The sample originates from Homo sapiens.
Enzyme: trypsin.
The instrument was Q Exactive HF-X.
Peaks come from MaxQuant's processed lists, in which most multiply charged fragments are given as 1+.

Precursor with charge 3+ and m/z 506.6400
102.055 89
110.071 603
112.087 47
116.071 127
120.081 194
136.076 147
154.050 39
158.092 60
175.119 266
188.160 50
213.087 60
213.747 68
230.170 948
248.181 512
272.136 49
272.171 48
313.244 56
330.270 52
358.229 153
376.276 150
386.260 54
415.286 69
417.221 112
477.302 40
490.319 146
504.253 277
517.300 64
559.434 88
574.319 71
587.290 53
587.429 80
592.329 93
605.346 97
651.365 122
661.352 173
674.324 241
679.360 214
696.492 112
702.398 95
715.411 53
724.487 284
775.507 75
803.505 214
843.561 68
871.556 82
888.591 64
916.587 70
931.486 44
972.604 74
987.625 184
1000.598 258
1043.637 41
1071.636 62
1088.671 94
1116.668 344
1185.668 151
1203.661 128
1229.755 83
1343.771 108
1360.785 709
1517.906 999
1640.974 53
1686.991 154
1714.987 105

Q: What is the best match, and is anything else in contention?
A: [+229.1629]-K[+229.1629]SEIAELNR (prob. 99%)

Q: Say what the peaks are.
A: parent = 1517.906, cleaved tag = 230.170, b6 = 1116.668, y1 = 175.119, b3 = 803.505, b5 = 987.625, a6 = 1088.671, imm E = 102.055, a1 = 559.434, b7 = 1229.755, b1 = 587.429, a3 = 775.507, b4 = 916.587, a4 = 888.591, y1-17 = 158.092, y6 = 715.411, y2-17 = 272.136, imm R-17 = 112.087, y8 = 931.486

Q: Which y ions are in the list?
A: y1, y6 and y8.

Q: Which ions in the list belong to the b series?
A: b1, b3, b4, b5, b6 and b7.